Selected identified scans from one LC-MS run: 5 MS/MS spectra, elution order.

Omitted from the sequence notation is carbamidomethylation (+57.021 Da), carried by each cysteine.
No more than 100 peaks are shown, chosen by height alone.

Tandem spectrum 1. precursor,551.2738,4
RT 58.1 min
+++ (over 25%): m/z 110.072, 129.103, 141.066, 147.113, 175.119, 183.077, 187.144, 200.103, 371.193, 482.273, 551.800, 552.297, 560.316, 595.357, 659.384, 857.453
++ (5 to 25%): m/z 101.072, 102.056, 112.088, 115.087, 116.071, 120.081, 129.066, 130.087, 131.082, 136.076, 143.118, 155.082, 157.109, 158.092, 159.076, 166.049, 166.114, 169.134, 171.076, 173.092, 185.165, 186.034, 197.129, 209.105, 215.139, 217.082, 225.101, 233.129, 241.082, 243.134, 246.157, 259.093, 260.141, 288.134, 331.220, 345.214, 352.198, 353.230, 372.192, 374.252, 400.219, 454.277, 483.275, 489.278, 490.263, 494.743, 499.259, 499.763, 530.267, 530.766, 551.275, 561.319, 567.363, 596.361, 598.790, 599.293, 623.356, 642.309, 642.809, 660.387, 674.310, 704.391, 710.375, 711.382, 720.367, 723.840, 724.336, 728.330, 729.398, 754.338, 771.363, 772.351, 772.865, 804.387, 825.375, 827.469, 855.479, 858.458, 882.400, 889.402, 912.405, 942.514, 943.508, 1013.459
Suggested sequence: RPVEIPYSHASM[+15.9949]QTEERR, 90%
What each peak is:
imm Q 101.072
imm E 102.056
imm H 110.072
imm R-NH3 112.088
imm Y 136.076
y1-H2O+ 157.109
y1-NH3+ 158.092
y2++ 166.114
y1+ 175.119
b4-NH3++ 233.129
y2+ 331.220
b3+ 353.230
a4+ 454.277
b4+ 482.273
b4+ 13C 483.275
precursor++++ 551.275
a5+ 567.363
b5+ 595.357
b5+ 13C 596.361
y11-CH4SO++ 642.309
y11-CH4SO++ 13C 642.809
y11++ 674.310
b7+ 855.479
b8+ 942.514
Further peaks fit a co-eluting peptide: TLHAESDQLVADKAR [z=3] - b2+ 215.139, y2+ 246.157, b3+ 352.198, y3+ 374.252, y4+ 489.278, y5+ 560.316, y6+ 659.384, b7+ 754.338, b8+ 882.400

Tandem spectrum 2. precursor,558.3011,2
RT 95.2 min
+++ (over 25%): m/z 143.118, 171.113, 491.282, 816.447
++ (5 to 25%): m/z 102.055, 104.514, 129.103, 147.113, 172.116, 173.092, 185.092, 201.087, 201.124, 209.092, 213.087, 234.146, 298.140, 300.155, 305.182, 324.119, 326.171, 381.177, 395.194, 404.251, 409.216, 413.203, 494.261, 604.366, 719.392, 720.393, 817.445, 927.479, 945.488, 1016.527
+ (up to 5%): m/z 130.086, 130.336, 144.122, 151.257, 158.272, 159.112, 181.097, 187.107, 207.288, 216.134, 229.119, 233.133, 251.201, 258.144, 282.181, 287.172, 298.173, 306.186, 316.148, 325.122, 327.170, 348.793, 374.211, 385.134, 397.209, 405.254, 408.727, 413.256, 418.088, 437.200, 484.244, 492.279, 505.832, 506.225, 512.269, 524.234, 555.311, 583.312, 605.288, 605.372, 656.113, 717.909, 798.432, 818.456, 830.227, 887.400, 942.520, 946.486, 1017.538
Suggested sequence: VAEPDLSVASK, 99%
What each peak is:
imm E 102.055
y1-H2O+ 129.103
y1-NH3+ 130.086
a2+ 143.118
a2+ 13C 144.122
y1+ 147.113
SV-CO internal 159.112
b2+ 171.113
b2+ 13C 172.116
AE-CO internal 173.092
PD-CO internal 185.092
SV internal 187.107
AE internal 201.087
LS internal 201.124
PD internal 213.087
y2-H2O+ 216.134
DL internal 229.119
y2+ 234.146
SVA internal 258.144
y3-H2O+ 287.172
AEP internal 298.140
b3+ 300.155
y3+ 305.182
y3+ 13C 306.186
DLS internal 316.148
PDL internal 326.171
b4+ 397.209
y4+ 404.251
y4+ 13C 405.254
y8++ 408.727
PDLS internal 413.203
y5+ 491.282
PDLSV internal 512.269
PDLSVA internal 583.312
y6+ 604.366
y6+ 13C 605.372
y7+ 719.392
y7+ 13C 720.393
y8-H2O+ 798.432
y8+ 816.447
y8+ 13C 817.445
y9-H2O+ 927.479
y9+ 945.488
y9+ 13C 946.486
y10+ 1016.527
y10+ 13C 1017.538

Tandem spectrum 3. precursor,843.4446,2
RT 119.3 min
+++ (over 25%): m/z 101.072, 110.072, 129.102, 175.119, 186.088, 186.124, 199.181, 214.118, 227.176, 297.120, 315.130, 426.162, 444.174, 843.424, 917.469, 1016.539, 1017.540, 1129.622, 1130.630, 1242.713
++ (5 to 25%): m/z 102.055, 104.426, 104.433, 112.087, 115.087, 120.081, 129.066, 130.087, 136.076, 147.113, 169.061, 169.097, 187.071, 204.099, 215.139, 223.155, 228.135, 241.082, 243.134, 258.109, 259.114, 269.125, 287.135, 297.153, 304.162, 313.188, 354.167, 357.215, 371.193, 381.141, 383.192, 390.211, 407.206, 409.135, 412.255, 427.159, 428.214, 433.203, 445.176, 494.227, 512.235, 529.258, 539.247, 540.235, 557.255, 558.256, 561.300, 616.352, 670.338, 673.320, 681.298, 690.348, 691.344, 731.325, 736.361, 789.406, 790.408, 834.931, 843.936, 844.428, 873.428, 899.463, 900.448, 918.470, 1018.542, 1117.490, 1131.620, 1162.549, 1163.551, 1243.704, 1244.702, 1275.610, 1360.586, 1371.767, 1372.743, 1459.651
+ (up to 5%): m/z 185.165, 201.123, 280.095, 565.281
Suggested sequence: EGQELIVQVEKEER, 90%
What each peak is:
imm Q 101.072
a1+ 102.055
imm R-NH3 112.087
b2-H2O+ 169.061
y1+ 175.119
GQ internal 186.088
b2+ 187.071
LI-CO internal 199.181
EL-CO internal 215.139
LI internal 227.176
VQ internal 228.135
EL internal 243.134
QE internal 258.109
QE internal 13C 259.114
a3+ 287.135
b3-H2O+ 297.120
y2+ 304.162
b3+ 315.130
VEK internal 357.215
QEL internal 371.193
b4-H2O+ 426.162
GQEL internal 428.214
y3+ 433.203
b4+ 444.174
b4+ 13C 445.176
b5-H2O+ 539.247
b5-NH3+ 540.235
b5+ 557.255
b5+ 13C 558.256
y4+ 561.300
b6+ 670.338
y5-NH3+ 673.320
y5+ 690.348
y6+ 789.406
y6+ 13C 790.408
precursor-NH3++ 834.931
y7-H2O+ 899.463
y7-NH3+ 900.448
y7+ 917.469
y7+ 13C 918.470
y8+ 1016.539
y8+ 13C 1017.540
y8+ 13C2 1018.542
y9+ 1129.622
y9+ 13C 1130.630
y10+ 1242.713

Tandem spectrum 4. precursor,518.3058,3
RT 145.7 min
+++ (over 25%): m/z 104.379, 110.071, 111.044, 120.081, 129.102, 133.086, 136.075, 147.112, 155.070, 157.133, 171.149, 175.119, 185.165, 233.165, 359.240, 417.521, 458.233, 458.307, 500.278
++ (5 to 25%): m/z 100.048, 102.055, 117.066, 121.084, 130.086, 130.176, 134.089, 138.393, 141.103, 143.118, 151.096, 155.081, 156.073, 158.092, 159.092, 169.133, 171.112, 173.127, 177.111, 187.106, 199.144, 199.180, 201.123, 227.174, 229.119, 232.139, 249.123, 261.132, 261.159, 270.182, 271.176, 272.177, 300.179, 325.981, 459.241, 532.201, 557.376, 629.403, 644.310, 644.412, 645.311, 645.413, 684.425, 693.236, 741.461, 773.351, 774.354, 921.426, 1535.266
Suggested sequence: GKGIVLDEPSVVAIR, 90%
What each peak is:
imm E 102.055
y1-NH3+ 158.092
y1+ 175.119
y2-NH3+ 271.176
y3+ 359.240
y4+ 458.307
y5+ 557.376
y6+ 644.412
y6+ 13C 645.413
y7+ 741.461

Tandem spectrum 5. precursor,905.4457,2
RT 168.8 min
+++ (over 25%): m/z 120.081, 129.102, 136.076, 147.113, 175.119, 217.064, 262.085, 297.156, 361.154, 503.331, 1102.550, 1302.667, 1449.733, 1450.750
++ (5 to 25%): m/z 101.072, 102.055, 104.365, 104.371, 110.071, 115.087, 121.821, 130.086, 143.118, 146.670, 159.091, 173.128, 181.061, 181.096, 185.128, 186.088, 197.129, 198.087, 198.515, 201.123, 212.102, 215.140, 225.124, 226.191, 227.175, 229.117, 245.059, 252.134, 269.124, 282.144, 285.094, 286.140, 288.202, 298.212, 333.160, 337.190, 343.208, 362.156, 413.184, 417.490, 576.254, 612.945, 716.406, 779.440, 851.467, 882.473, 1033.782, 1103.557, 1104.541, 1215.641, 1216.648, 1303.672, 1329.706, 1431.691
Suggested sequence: M[+15.9949]NVFSLGYTYDLSKR, 99%
What each peak is:
imm F 120.081
imm Y 136.076
SL-CO internal 173.128
y1+ 175.119
b2-CH4SO+ 198.087
SL internal 201.123
DL internal 229.117
b2-NH3+ 245.059
b2+ 262.085
b3-CH4SO+ 297.156
a3+ 333.160
b3+ 361.154
b3+ 13C 362.156
y4+ 503.331
y7+ 882.473
y9+ 1102.550
y9+ 13C 1103.557
y10+ 1215.641
y10+ 13C 1216.648
y11+ 1302.667
y11+ 13C 1303.672
y12+ 1449.733

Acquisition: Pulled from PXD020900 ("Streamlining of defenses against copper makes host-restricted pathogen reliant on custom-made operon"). Sample organism: Bordetella bronchiseptica. Experimental condition: material: cells; medium: Stainer-Scholte medium. The proteins were cleaved with trypsin. The data come from Q Exactive.